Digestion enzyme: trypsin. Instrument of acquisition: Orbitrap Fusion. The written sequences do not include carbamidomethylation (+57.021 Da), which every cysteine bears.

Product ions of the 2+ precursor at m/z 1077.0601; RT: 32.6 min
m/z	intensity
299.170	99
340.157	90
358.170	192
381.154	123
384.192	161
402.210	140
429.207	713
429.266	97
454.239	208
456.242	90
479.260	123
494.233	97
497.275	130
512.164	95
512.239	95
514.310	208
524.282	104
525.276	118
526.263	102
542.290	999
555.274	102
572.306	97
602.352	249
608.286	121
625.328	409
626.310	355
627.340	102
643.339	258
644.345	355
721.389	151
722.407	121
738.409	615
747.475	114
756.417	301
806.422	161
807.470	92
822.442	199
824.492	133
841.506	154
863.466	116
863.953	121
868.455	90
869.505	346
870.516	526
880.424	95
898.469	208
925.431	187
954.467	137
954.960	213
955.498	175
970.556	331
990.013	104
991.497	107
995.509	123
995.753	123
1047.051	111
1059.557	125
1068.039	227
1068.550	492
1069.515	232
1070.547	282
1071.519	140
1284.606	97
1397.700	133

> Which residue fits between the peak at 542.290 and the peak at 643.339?
The spacing of 101.049 matches threonine (T), whose residue mass is 101.048.

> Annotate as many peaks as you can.
299.170 internal NAI | 340.157 b4-H2O | 358.170 b4 | 429.207 b5 | 429.266 internal TIIT | 456.242 internal QDLV | 494.233 internal HQDL | 524.282 b6-H2O | 525.276 b6-NH3 | 542.290 b6 | 602.352 y5 | 625.328 b7-H2O | 626.310 b7-NH3 | 643.339 b7 | 721.389 y6-H2O | 738.409 b8-H2O | 756.417 b8 | 806.422 y14++ | 841.506 a9 | 868.455 y7 | 869.505 b9 | 898.469 y16++ | 954.467 b18++ | 955.498 y8 | 970.556 b10 | 995.509 b19-NH3++ | 1068.039 precursor-H2O++ | 1068.550 precursor-NH3++ | 1069.515 y9 | 1284.606 y11 | 1397.700 y12

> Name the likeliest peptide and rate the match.
#1 AATNAITIITNNSEHQDLVK: 99%

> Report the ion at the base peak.
It is b6 at m/z 542.290: the first 6 residues (AATNAI), charge 1+.